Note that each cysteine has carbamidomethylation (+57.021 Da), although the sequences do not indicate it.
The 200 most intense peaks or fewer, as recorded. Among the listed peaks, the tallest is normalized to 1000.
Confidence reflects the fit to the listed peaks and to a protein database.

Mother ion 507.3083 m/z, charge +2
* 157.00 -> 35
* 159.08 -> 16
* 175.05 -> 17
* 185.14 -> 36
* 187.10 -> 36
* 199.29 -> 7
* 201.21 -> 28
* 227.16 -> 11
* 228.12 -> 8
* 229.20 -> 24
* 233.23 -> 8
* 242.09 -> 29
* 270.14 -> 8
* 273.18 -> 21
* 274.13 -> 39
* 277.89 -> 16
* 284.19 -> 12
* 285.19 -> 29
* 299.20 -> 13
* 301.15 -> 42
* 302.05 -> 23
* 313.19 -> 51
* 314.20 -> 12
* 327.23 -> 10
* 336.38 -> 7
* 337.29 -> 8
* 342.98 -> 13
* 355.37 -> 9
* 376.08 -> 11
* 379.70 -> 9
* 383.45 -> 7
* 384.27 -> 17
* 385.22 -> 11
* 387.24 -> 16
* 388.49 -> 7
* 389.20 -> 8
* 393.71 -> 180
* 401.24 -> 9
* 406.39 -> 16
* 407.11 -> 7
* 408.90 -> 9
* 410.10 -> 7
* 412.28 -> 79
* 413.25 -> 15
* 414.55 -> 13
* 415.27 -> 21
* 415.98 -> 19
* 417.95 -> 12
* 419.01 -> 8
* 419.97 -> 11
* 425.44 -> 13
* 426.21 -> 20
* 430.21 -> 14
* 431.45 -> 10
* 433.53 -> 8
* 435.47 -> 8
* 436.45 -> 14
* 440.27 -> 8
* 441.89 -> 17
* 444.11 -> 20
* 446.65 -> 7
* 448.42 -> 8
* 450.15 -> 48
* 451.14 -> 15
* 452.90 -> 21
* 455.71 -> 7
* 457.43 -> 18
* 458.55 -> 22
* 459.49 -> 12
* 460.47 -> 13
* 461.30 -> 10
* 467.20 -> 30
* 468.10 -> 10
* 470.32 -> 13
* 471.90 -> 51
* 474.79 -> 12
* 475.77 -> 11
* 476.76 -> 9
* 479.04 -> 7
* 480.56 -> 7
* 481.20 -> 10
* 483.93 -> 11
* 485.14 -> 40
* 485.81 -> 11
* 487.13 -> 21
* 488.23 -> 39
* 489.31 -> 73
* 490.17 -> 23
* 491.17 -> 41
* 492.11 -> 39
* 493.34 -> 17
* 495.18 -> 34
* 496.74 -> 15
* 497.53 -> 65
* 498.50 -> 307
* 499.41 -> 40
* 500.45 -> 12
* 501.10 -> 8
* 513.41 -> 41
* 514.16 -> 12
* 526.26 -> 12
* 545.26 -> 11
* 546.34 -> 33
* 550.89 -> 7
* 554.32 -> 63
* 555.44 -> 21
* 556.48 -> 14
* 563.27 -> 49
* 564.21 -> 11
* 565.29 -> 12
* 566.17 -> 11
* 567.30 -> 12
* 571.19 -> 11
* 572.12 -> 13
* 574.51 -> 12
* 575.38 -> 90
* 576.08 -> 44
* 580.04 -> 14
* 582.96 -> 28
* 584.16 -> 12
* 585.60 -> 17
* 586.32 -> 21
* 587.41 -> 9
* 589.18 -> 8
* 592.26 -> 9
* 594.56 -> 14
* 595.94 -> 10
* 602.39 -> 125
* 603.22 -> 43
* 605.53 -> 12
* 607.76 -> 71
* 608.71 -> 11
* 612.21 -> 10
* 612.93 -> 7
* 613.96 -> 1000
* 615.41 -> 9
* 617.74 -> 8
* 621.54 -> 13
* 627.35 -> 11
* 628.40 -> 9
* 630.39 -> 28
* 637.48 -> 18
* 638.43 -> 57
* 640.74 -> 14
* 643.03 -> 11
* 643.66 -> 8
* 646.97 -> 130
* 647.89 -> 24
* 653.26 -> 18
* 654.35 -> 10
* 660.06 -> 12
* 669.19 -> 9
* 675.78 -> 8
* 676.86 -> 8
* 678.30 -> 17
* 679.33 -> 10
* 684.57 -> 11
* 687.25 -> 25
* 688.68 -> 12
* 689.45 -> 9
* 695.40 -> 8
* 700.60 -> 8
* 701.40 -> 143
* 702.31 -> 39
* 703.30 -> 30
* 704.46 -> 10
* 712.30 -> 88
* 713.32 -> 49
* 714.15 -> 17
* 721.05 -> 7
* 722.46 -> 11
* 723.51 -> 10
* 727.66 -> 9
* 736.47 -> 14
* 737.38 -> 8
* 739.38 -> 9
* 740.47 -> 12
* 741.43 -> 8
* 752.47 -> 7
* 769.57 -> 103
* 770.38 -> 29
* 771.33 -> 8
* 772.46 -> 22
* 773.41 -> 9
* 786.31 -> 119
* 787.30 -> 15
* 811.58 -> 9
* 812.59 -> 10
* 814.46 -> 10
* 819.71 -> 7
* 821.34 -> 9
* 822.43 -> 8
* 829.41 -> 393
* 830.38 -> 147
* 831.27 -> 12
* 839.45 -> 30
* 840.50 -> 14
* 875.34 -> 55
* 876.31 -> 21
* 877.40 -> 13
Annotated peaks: 185.14 b2, 242.09 b3, 274.13 y2, 285.19 a4, 313.19 b4, 412.28 b5, 413.25 b5 iso1, 488.23 y4, 498.50 parent-H2O++, 602.39 y5, 603.22 y5 iso1, 701.40 y6, 702.31 y6 iso1, 772.46 y7, 773.41 y7 iso1, 829.41 y8, 830.38 y8 iso1, 839.45 b9, 840.50 b9 iso1
Best match: AIGAVNTIVR, near certain
Chemical formula: C44H80N14O13; Calculated monoisotopic mass: 1012.6029 Da; Error: -0.9 ppm; Intensity explained: 25%; Cleavages seen: 7 of 9; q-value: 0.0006; Organism: Ceratopteris richardii; Neutral mass: 1012.602 Da

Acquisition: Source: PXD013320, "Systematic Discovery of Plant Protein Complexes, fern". Sample source (organism): Ceratopteris richardii. Sample conditions: run type: fraction series; material: frond extract; extract: native extract, size exclusion chromatography. Protease: trypsin. The experiment used Orbitrap Fusion as its mass spectrometer. Fragment masses are of low resolution, good to about 0.5 m/z.